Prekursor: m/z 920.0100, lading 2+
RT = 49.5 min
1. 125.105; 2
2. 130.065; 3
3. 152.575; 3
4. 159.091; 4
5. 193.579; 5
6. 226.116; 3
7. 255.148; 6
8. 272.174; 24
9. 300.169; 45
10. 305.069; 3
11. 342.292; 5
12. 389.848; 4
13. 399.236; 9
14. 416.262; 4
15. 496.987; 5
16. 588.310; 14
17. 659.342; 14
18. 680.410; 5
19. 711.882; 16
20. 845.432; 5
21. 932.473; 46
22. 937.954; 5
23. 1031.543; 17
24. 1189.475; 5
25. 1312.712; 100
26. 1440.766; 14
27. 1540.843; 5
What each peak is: y5 (588.310); y6 +A (659.342); y8 +SV (845.432); y9 +S (932.473); y10 +V (1031.543); y13 +PAL (1312.712); y14 +Q (1440.766); b2 +WL (300.169); b3 +V (399.236); y14-H2O 2+ (711.882); a2 (272.174); internal-QP (226.116); W immonium (159.091)
Candidate: WLVQPALVSSVAPSQTR (confident)
Mods: none; Calculated mass: 1838.0050 Da; Error: +0.2 ppm; Species: Homo sapiens; Order taken from the database: W1-L2, P5-L7, S10-V11, P13-R17

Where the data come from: Species sampled: Homo sapiens. Dissociation method: HCD.